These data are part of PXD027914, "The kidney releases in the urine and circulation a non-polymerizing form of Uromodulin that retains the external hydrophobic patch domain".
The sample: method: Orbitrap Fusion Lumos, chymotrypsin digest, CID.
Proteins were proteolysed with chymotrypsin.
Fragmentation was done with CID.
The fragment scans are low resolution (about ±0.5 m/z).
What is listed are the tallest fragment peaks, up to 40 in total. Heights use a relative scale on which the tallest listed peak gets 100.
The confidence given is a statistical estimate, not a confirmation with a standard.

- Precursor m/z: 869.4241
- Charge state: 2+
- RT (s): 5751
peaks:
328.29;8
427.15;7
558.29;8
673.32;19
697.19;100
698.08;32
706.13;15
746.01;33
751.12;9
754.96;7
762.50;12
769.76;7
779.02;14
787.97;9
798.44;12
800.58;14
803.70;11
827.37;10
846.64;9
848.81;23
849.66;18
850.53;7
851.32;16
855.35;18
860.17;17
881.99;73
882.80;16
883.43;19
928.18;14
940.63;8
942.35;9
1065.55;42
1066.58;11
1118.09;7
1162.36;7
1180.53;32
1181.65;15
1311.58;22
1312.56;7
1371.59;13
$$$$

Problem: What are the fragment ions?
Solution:
y8: 798.44
y9 +G: 855.35
y11 +PL: 1065.55
y12 +D: 1180.53
y13 +M: 1311.58
y14 2+ +V: 706.13
y15 2+ +I: 762.50
b3 +VDI: 328.29
b4 +V: 427.15
b5 +M: 558.29
b6 +D: 673.32
b8 +PL: 883.43
b14: 1371.59
b16 2+ +KG: 779.02
precursor-H2O 2+: 860.17
y11 isotope: 1066.58
y12 isotope: 1181.65
y13 isotope: 1312.56

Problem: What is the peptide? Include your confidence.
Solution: VDIVMDPLGGSDTAKGY
Chance of being right: 99%

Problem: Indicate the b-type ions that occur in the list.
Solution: b3, b4, b5, b6, b8, b14 and b16.

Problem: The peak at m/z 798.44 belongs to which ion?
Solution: For m/z 798.44, the assignment is y8: the last 8 residues (GSDTAKGY), charge 1+.